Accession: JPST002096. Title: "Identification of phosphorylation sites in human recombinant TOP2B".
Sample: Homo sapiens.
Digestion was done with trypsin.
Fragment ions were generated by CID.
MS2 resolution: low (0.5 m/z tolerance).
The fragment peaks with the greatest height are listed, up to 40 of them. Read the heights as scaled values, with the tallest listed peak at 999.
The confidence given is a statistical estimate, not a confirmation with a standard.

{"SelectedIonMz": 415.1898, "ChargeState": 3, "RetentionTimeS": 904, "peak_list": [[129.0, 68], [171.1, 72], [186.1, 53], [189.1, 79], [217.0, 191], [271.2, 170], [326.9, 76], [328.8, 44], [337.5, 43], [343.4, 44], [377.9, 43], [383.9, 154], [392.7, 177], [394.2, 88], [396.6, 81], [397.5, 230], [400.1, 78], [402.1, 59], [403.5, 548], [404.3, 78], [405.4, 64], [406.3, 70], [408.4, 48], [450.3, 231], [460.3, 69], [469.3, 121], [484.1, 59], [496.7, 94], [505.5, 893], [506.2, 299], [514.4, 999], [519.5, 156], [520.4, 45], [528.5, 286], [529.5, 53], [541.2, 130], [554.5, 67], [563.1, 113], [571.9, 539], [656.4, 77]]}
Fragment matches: 397.5 (y3 +HIK), 541.2 (y5 +GS), 271.2 (y5^2), 656.4 (y6 +D), 328.8 (y6^2), 392.7 (y7^2 +Q), 450.3 (y8^2 +D), 514.4 (y9^2 +Q), 571.9 (y10^2 +D), 217.0 (b2 +TD), 460.3 (b4 +QD), 383.9 (y7-H2O^2), 505.5 (y9-H2O^2), 189.1 (a2)
Rank 1: TDQDQDGSHIK
Conf.: 99%
PTMs: none
Molecular formula: C49H78N16O22
Precursor error: -0.1 ppm
Explained intensity: 59%
Cleavages seen: 7 of 10
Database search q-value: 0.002
Specificity: one end was not made by the enzyme